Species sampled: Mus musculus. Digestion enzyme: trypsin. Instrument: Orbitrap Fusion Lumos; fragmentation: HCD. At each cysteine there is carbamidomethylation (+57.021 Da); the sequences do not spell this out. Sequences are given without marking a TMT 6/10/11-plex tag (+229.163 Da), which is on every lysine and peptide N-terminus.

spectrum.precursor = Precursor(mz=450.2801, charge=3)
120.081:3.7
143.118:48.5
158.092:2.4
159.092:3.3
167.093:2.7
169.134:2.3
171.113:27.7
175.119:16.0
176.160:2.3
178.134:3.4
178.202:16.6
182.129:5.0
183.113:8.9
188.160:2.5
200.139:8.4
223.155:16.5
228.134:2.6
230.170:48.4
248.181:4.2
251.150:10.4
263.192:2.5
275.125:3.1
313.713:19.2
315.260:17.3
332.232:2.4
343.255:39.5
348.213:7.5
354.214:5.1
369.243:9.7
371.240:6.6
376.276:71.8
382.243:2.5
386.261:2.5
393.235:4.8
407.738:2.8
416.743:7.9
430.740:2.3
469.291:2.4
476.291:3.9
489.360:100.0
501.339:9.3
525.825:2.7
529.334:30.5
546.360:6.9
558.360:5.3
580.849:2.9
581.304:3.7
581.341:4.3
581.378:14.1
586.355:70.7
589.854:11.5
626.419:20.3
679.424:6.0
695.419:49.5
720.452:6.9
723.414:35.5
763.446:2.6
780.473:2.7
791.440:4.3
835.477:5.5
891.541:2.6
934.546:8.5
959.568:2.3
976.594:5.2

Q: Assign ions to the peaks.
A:
376.28: y1
489.36: y2
626.42: y3
313.71: y3++
382.24: y4++
343.26: b1
529.33: b2
586.36: b3
723.41: b4
430.74: b5++
315.26: a1
501.34: a2
558.36: a3
695.42: a4
223.16: int HL-CO
251.15: int HL
275.13: int HH
159.09: imm W
230.17: whole tag

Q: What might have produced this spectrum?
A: {"LWGHHLK": 0.99}

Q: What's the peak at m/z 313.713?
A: It is y3++ at m/z 313.713: the last 3 residues (HLK), charge 2+.

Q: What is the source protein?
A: Cytochrome P450 4A14 (Cyp4a14, O35728), residues 59 to 65.